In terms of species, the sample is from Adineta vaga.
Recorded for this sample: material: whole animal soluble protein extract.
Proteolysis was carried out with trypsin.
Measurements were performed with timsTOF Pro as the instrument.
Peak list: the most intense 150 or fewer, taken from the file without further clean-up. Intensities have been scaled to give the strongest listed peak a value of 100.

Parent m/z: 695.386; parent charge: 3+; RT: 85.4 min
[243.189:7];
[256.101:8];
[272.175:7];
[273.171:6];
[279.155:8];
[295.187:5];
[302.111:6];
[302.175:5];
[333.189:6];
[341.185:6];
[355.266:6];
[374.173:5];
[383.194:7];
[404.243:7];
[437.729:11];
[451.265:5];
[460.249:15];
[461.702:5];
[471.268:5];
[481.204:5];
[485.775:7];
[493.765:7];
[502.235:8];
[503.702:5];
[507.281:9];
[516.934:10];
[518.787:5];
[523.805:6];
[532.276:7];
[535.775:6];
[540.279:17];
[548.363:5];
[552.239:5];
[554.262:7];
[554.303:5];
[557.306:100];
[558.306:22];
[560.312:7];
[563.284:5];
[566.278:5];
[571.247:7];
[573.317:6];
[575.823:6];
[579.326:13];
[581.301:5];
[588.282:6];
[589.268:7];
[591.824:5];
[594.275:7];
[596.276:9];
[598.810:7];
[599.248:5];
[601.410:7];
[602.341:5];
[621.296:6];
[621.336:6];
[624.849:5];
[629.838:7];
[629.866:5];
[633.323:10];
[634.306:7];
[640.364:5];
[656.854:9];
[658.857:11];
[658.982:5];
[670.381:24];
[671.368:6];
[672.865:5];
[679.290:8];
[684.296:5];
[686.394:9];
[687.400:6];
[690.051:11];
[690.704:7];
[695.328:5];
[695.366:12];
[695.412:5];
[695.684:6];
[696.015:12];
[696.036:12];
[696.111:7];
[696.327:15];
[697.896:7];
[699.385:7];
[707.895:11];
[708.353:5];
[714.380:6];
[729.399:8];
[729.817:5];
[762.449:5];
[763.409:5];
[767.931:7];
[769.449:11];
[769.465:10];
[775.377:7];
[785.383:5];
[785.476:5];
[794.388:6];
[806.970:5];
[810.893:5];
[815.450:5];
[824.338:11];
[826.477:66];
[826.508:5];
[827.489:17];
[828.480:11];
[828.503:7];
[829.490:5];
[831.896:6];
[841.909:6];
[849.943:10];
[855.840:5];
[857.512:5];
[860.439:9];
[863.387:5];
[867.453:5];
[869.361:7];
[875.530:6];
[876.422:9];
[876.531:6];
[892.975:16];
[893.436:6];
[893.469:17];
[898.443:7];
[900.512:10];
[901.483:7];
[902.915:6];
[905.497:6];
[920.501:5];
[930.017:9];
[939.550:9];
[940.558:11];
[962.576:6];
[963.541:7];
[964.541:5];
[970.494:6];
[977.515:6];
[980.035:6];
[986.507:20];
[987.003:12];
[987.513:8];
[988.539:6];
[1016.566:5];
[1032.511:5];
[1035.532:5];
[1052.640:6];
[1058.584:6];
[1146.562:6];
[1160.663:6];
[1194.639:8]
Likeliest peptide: GTPFKPFEQLLGVLPPTSR, highly likely
Elemental formula: C98H154N24O26; Calculated monoisotopic mass: 2083.1466 Da; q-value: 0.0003; Neutral mass: 2083.136 Da
Peaks accounted for: 460.249 = y4; 557.306 = y5; 279.155 = y5^2; 670.381 = y6; 769.449 = y7; 826.477 = y8; 939.550 = y9; 1052.640 = y10; 963.541 = y17^2; 1032.511 = b9; 629.838 = b11^2; 707.895 = b13^2; 540.279 = y5-NH3; 621.336 = b11-NH3^2; 699.385 = b13-NH3^2; 383.194 = int. PPTS; 558.306 = y5 13C